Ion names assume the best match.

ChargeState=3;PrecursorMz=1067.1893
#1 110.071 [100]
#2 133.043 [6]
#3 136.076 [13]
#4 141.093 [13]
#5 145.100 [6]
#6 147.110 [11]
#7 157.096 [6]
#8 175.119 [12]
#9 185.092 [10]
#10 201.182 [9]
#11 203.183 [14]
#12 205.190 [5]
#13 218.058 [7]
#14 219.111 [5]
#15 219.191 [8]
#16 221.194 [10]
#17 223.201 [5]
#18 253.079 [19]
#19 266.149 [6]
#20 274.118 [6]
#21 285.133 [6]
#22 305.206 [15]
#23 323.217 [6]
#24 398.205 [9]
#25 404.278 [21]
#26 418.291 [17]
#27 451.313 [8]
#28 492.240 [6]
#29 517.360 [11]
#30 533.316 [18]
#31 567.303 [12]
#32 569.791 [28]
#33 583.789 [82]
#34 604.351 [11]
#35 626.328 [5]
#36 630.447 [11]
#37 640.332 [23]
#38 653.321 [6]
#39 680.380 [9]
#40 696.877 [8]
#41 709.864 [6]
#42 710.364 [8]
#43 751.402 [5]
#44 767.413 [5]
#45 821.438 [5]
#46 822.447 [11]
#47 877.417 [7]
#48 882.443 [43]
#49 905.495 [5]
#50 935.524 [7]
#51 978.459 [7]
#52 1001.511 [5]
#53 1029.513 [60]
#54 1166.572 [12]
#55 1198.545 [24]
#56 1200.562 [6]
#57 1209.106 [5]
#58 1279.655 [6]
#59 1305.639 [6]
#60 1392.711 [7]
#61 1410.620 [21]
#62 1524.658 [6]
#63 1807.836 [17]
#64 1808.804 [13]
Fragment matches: 110.071 (imm(H)), 136.076 (imm(Y)), 157.096 (int. PS-CO), 175.119 (y1), 185.092 (int. PS), 285.133 (int. FH), 418.291 (b1), 492.240 (y4), 533.316 (b2), 583.789 (b7²⁺), 604.351 (b3), 640.332 (b8²⁺), 696.877 (b9²⁺), 767.413 (b4), 877.417 (y7), 882.443 (b5), 978.459 (y8), 1001.511 (b15²⁺), 1029.513 (b6), 1166.572 (b7), 1198.545 (y10), 1279.655 (b8), 1410.620 (y12), 1524.658 (y13), 1807.836 (y16)
First choice: [+304.2054]-LDAYDFHILPSVNPDGYTFTHTSER (very strong)
Calculated mass: 3198.5565 Da | Precursor mass error: -3.3 ppm | Matched intensity: 60% | Bonds covered: 16 of 24 | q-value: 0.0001 | Taxon: Penaeus vannamei | Measured neutral mass: 3198.546 Da | Order not fixed by the main ion series: P10-V12, P14-D15, G16-Y17, F19-H21, T22-E24

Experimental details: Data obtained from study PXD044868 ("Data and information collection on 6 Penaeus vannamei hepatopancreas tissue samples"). Taxonomy: Penaeus vannamei. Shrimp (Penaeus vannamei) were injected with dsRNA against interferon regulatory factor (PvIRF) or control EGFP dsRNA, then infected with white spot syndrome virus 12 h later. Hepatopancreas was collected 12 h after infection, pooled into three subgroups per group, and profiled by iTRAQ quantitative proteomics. Experimental condition: material: hepatopancreas; treatment: white spot syndrome virus infection; time: 12 h post infection. The protein sample was treated with trypsin for digestion. Which instrument? Q Exactive HF.